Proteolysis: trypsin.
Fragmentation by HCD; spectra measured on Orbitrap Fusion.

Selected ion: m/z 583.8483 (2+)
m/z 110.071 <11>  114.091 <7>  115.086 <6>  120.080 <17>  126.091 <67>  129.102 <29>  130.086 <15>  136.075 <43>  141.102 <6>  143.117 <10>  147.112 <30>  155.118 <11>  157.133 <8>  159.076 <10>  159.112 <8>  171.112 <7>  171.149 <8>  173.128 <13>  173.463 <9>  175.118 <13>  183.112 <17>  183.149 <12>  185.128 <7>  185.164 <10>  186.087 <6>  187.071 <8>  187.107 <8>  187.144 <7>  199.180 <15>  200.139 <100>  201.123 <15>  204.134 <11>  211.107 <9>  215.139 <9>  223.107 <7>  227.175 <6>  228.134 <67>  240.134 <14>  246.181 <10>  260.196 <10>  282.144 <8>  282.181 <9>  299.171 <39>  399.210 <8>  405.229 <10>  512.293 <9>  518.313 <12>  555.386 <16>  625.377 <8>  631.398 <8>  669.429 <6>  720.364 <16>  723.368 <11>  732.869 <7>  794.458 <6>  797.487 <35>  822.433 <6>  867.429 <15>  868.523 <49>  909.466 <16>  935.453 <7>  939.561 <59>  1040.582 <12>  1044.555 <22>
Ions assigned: y1 = 147.112, y2 = 246.181, y5 = 555.386, y6 = 669.429, y8 = 797.487, y9 = 868.523, y10 = 939.561, b2 = 228.134, b3 = 299.171, y1-H2O = 129.102, y1-NH3 = 130.086, y11-NH3²⁺ = 518.313, b2-NH3 = 211.107, b3-NH3 = 282.144, a2 = 200.139, LA-CO internal = 157.133, LA internal = 185.128, AN internal = 186.087
Call: NLAAGANPIVVK
Assignment confidence: 0.99
Other contenders: nothing close
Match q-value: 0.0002
Neutral mass: 1165.682 Da
Stretches of unproven order: N1-L2, G5-A6, P8-V10